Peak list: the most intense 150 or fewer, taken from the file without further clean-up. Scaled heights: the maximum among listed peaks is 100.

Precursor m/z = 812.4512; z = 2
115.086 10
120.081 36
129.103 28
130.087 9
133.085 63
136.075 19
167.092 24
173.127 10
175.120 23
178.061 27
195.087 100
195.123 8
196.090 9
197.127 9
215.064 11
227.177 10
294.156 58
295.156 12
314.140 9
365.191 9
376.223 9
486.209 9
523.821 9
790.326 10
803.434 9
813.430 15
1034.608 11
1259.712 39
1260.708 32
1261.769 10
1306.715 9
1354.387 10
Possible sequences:
  GHVAPQNTFLGTIIR (fairly confident, 90%)
Mods: none
Calculated monoisotopic mass: 1622.8893 Da
Error: -0.9 ppm
Protein: Voltage-gated inwardly rectifying potassium channel KCNH7 (Kcnh7, Q9ER47)
Protein positions: 6-20
Protein's organism: Mus musculus
Order taken from the database: G1-H2, P5-Q6, N7-I14
Assigned peaks:
| m/z | ion |
|---|---|
| 195.087 | b2 |
| 294.156 | b3 |
| 1259.712 | y11 |
| 120.081 | imm F |
| 1260.708 | y11 isotope |
| 167.092 | a2 |
| 175.120 | y1 |
| 295.156 | b3 isotope |
| 1034.608 | y9 |
| 227.177 | II internal |
| 365.191 | b4 |
| 803.434 | p-H2O++ |
| 196.090 | b2 isotope |

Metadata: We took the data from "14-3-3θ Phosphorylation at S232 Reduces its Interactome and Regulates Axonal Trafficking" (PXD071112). The sample material stems from Mus musculus. Sample conditions: material: cerebral cortex; genotype: 14-3-3θ S232A knock-in; sex: female; time: 3 months of age; extract: anti-14-3-3θ immunoprecipitation. The proteins were cleaved with trypsin. Instrument and fragmentation method: LTQ Orbitrap Velos, HCD.